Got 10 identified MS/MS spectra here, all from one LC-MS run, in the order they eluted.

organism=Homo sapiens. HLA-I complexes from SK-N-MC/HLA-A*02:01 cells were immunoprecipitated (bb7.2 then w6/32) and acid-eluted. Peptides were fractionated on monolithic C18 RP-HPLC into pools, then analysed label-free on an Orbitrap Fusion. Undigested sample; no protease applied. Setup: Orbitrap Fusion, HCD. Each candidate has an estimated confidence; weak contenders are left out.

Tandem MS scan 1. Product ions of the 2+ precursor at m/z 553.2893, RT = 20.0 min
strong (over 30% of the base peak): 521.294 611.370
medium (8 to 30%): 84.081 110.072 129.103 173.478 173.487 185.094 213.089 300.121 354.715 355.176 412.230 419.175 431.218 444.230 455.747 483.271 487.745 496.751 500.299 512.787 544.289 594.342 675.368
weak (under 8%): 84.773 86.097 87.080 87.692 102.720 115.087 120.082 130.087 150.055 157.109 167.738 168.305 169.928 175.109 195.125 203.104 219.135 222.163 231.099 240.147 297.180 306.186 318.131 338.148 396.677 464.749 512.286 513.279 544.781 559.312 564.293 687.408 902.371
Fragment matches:
m/z 219.135: y2
m/z 431.218: y4
m/z 559.312: y5
m/z 687.408: y6
m/z 419.175: b3
m/z 675.368: b5
m/z 444.230: b7 2+
m/z 487.745: b8 2+
m/z 240.147: b2-CH4SO
m/z 355.176: b3-CH4SO
m/z 483.271: b4-CH4SO
m/z 611.370: b5-CH4SO
m/z 521.294: precursor-CH4SO 2+
m/z 544.289: precursor-H2O 2+
m/z 544.781: precursor-NH3 2+
m/z 84.081: immonium K-NH3
m/z 86.097: immonium L/I
Sequence: RM(ox)DKKPDSL (almost certain)
Monoisotopic mass: 1104.5597 Da
Backbone bonds with an ion: 5 of 8
Source protein: Leucine-rich repeat and calponin homology domain-containing protein 2 (LRCH2, Q5VUJ6)
Taxon: Homo sapiens

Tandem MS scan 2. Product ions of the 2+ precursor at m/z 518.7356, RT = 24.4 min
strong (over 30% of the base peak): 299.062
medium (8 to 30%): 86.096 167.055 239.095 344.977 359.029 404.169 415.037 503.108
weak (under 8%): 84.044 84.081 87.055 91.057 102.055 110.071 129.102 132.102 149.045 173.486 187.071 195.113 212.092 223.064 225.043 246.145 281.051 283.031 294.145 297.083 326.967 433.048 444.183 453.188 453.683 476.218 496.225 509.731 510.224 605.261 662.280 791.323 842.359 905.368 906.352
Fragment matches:
m/z 132.102: y1
m/z 246.145: y2
m/z 476.218: b4
m/z 605.261: b5
m/z 662.280: b6
m/z 791.323: b7
m/z 905.368: b8
m/z 453.188: b8 2+
m/z 444.183: b8-H2O 2+
m/z 509.731: precursor-H2O 2+
m/z 510.224: precursor-NH3 2+
m/z 84.044: immonium E-H2O
m/z 84.081: immonium K-NH3
m/z 86.096: immonium L/I
m/z 87.055: immonium N
m/z 102.055: immonium E
Sequence: KM(ox)AEEGENL (highly likely)
Monoisotopic mass: 1035.4543 Da
Backbone bonds with an ion: 5 of 8
Source protein: Glucocorticoid modulatory element-binding protein 2 (GMEB2, Q9UKD1)
Taxon: Homo sapiens

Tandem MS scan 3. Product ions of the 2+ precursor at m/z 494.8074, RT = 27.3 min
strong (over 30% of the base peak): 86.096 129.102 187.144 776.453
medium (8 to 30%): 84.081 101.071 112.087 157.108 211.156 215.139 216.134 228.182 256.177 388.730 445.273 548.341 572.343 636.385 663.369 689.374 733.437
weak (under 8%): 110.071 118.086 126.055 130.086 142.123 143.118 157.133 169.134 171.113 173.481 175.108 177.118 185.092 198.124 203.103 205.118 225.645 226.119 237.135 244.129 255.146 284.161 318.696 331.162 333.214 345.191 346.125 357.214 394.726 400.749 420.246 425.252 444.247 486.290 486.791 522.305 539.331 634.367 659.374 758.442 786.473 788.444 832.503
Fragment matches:
m/z 118.086: y1
m/z 539.331: y5
m/z 636.385: y6
m/z 318.696: y6 2+
m/z 733.437: y7
m/z 832.503: y8
m/z 256.177: b2
m/z 225.645: b4 2+
m/z 400.749: b7 2+
m/z 171.113: y2-H2O
m/z 425.252: y4-NH3
m/z 522.305: y5-NH3
m/z 228.182: a2
m/z 486.290: precursor-NH3 2+
m/z 112.087: immonium R-NH3
Sequence: RVPPPPRAV (highly likely)
Monoisotopic mass: 987.5978 Da
Backbone bonds with an ion: 6 of 8
Source protein: RNA-binding Raly-like protein (RALYL, Q86SE5)
Taxon: Homo sapiens
Likely co-fragmented peptide: TIIDKSKSV/2 at m/z 495.80, with y2 205.118, b2 215.139, y3 333.214, y4 420.246, y5 548.341, y6 663.369, y7 776.453, b7 786.473

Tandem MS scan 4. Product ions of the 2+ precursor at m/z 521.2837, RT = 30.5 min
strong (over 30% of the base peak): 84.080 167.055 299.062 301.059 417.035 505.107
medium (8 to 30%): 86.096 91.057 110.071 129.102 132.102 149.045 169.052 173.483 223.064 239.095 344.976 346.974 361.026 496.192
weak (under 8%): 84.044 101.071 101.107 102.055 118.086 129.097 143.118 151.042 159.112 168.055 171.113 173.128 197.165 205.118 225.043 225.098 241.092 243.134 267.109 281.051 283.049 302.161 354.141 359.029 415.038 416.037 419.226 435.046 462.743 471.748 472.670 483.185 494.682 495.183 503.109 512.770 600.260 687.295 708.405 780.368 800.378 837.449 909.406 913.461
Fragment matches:
m/z 118.086: y1
m/z 205.118: y2
m/z 600.260: y5
m/z 687.295: y6
m/z 800.378: y7
m/z 913.461: y8
m/z 708.405: b6
m/z 837.449: b7
m/z 419.226: b7 2+
m/z 462.743: b8 2+
m/z 101.107: a1
m/z 512.770: precursor-NH3 2+
m/z 84.044: immonium E-H2O
m/z 84.080: immonium K-NH3
m/z 86.096: immonium L/I
m/z 102.055: immonium E
m/z 110.071: immonium H
Sequence: KLLSHEESV (highly likely)
Monoisotopic mass: 1040.5502 Da
Backbone bonds with an ion: 7 of 8
Source protein: HMG box-containing protein 1 (HBP1, O60381)
Taxon: Homo sapiens

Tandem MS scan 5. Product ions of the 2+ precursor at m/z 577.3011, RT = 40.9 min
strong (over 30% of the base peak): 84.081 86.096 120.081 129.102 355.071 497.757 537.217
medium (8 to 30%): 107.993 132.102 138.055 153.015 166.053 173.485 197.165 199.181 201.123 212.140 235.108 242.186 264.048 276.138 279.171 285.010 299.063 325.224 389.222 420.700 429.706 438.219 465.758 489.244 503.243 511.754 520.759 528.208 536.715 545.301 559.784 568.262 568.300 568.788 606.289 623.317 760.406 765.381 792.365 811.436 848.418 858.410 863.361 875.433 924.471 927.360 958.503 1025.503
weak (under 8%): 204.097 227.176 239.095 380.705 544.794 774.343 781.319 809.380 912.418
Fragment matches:
m/z 132.102: y1
m/z 279.171: y2
m/z 765.381: y6
m/z 912.418: y7
m/z 1025.503: y8
m/z 242.186: b2
m/z 389.222: b3
m/z 760.406: b6
m/z 380.705: b6 2+
m/z 875.433: b7
m/z 438.219: b7 2+
m/z 511.754: b8 2+
m/z 848.418: y7-CH4SO
m/z 325.224: b3-CH4SO
m/z 811.436: b7-CH4SO
m/z 858.410: b7-NH3
m/z 429.706: b7-NH3 2+
m/z 958.503: b8-CH4SO
m/z 503.243: b8-NH3 2+
m/z 545.301: precursor-CH4SO 2+
m/z 568.300: precursor-H2O 2+
m/z 568.788: precursor-NH3 2+
m/z 84.081: immonium K-NH3
m/z 86.096: immonium L/I
m/z 120.081: immonium F
Sequence: KLM(ox)KENDFL (almost certain)
Monoisotopic mass: 1152.5849 Da
Backbone bonds with an ion: 6 of 8
Source protein: Centlein (CNTLN, Q9NXG0)
Taxon: Homo sapiens

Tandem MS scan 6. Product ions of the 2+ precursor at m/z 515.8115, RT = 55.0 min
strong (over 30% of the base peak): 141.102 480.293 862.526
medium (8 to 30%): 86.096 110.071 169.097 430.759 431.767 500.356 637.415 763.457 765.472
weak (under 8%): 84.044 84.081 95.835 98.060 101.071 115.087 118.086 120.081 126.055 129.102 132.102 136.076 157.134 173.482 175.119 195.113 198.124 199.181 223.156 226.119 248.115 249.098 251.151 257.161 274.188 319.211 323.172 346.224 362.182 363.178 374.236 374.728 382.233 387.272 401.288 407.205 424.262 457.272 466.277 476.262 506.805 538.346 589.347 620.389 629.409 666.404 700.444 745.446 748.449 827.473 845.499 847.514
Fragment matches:
m/z 118.086: y1
m/z 274.188: y2
m/z 387.272: y3
m/z 500.356: y4
m/z 637.415: y5
m/z 319.211: y5 2+
m/z 765.472: y6
m/z 862.526: y7
m/z 431.767: y7 2+
m/z 480.293: y8 2+
m/z 169.097: b2
m/z 457.272: b8 2+
m/z 257.161: y2-NH3
m/z 620.389: y5-NH3
m/z 748.449: y6-NH3
m/z 374.728: y6-NH3 2+
m/z 845.499: y7-NH3
m/z 141.102: a2
m/z 506.805: precursor-H2O 2+
m/z 195.113: internal-PP
m/z 198.124: internal-PQ-CO
m/z 223.156: internal-HL-CO
m/z 226.119: internal-PQ
m/z 251.151: internal-HL
m/z 323.172: internal-PPQ
m/z 363.178: internal-PQH
m/z 476.262: internal-PQHL
m/z 589.347: internal-PQHLI
m/z 745.446: internal-PQHLIR
m/z 84.044: immonium Q-NH3
m/z 86.096: immonium L/I
m/z 101.071: immonium Q
m/z 110.071: immonium H
Sequence: APPQHLIRV (almost certain)
Monoisotopic mass: 1029.6083 Da
Backbone bonds with an ion: 8 of 8
Source protein: Cellular tumor antigen p53 (TP53, P04637)
Taxon: Homo sapiens

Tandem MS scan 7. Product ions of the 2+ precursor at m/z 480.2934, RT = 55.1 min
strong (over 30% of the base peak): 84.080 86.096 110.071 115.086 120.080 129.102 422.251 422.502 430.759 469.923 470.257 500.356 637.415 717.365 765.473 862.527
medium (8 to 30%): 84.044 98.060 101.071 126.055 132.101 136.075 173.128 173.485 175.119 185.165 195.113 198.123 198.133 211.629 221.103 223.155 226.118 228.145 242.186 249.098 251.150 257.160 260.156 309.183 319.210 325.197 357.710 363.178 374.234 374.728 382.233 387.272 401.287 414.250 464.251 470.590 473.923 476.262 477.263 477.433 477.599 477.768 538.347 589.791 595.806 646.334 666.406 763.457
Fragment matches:
m/z 387.272: y3
m/z 500.356: y4
m/z 637.415: y5
m/z 319.210: y5 2+
m/z 765.473: y6
m/z 862.527: y7
m/z 195.113: b2
m/z 257.160: y2-NH3
m/z 374.728: y6-NH3 2+
m/z 363.178: internal-PQH
m/z 476.262: internal-PQHL
m/z 84.044: immonium Q-NH3
m/z 86.096: immonium L/I
m/z 101.071: immonium Q
m/z 110.071: immonium H
Sequence: PPQHLIRV (almost certain)
Monoisotopic mass: 958.5712 Da
Backbone bonds with an ion: 5 of 7
Source protein: Cellular tumor antigen p53 (TP53, P04637)
Taxon: Homo sapiens

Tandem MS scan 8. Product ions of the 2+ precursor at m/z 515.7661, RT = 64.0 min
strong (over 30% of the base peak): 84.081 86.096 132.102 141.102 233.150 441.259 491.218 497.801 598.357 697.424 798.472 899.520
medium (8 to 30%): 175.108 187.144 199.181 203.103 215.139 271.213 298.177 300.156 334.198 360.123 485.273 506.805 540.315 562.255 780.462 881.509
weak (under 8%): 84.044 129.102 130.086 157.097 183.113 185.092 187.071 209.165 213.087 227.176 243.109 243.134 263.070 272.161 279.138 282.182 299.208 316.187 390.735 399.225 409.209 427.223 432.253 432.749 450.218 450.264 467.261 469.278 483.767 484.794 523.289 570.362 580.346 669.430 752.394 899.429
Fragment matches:
m/z 132.102: y1
m/z 279.138: y2
m/z 491.218: y4
m/z 562.255: y5
m/z 227.176: b2
m/z 469.278: b4
m/z 540.315: b5
m/z 752.394: b7
m/z 899.429: b8
m/z 215.139: y2-CH4SO
m/z 209.165: b2-H2O
m/z 523.289: b5-NH3
m/z 199.181: a2
m/z 483.767: precursor-CH4SO 2+
m/z 360.123: internal-PDM(ox)
m/z 84.044: immonium Q-NH3
m/z 86.096: immonium L/I
Sequence: LLNQAPDM(ox)L (almost certain)
Monoisotopic mass: 1029.5165 Da
Backbone bonds with an ion: 5 of 8
Source protein: Ras GTPase-activating protein-binding protein 1 (G3BP1, Q13283)
Taxon: Homo sapiens

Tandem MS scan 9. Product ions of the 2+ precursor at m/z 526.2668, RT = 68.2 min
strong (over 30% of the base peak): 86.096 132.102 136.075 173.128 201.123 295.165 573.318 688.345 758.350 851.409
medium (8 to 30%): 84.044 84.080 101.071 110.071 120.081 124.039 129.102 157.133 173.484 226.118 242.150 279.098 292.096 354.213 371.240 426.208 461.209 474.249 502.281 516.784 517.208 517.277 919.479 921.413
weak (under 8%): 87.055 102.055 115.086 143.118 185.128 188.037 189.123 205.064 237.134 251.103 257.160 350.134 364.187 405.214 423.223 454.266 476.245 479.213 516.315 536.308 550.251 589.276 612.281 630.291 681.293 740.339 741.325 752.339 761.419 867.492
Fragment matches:
m/z 371.240: y3
m/z 502.281: y4
m/z 573.318: y5
m/z 688.345: y6
m/z 851.409: y7
m/z 426.208: y7 2+
m/z 201.123: b2
m/z 364.187: b3
m/z 479.213: b4
m/z 550.251: b5
m/z 681.293: b6
m/z 257.160: y2-NH3
m/z 354.213: y3-NH3
m/z 173.128: a2
m/z 251.103: internal-YD-CO
m/z 279.098: internal-YD
m/z 350.134: internal-YDA
m/z 86.096: immonium L/I
m/z 136.075: immonium Y
Sequence: SLYDAMPRV (almost certain)
Monoisotopic mass: 1050.5168 Da
Backbone bonds with an ion: 5 of 8
Source protein: Plectin (PLEC, Q15149)
Taxon: Homo sapiens
Likely co-fragmented peptide: GM(ox)SPQLQYI/2 at m/z 526.76, with y1 132.102, b2 205.064, b3 292.096, y2 295.165, y3 423.223, b5 517.208, y4 536.308, b6 630.291, b7 758.350, y6 761.419, b8 921.413

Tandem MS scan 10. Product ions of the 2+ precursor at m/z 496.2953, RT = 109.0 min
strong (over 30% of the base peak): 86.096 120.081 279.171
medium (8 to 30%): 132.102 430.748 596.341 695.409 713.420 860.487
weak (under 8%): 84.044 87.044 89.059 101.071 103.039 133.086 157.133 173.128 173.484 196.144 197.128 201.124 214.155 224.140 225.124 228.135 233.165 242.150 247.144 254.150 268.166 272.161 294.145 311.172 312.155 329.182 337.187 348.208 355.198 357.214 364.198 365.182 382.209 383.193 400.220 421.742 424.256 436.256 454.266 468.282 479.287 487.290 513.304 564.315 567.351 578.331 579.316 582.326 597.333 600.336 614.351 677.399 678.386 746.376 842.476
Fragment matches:
m/z 132.102: y1
m/z 279.171: y2
m/z 479.287: y4
m/z 242.150: b2
m/z 329.182: b3
m/z 400.220: b4
m/z 513.304: b5
m/z 614.351: b6
m/z 713.420: b7
m/z 860.487: b8
m/z 224.140: b2-H2O
m/z 225.124: b2-NH3
m/z 311.172: b3-H2O
m/z 312.155: b3-NH3
m/z 382.209: b4-H2O
m/z 383.193: b4-NH3
m/z 596.341: b6-H2O
m/z 695.409: b7-H2O
m/z 842.476: b8-H2O
m/z 101.071: a1
m/z 214.155: a2
m/z 487.290: precursor-H2O 2+
m/z 173.128: internal-LS-CO
m/z 201.124: internal-LS
m/z 247.144: internal-VF
m/z 254.150: internal-LSA-H2O
m/z 272.161: internal-LSA
m/z 84.044: immonium Q-NH3
m/z 86.096: immonium L/I
m/z 120.081: immonium F
Sequence: QLSAITVFL (almost certain)
Monoisotopic mass: 990.5750 Da
Backbone bonds with an ion: 7 of 8
Source protein: Mannose-P-dolichol utilization defect 1 protein (MPDU1, O75352)
Taxon: Homo sapiens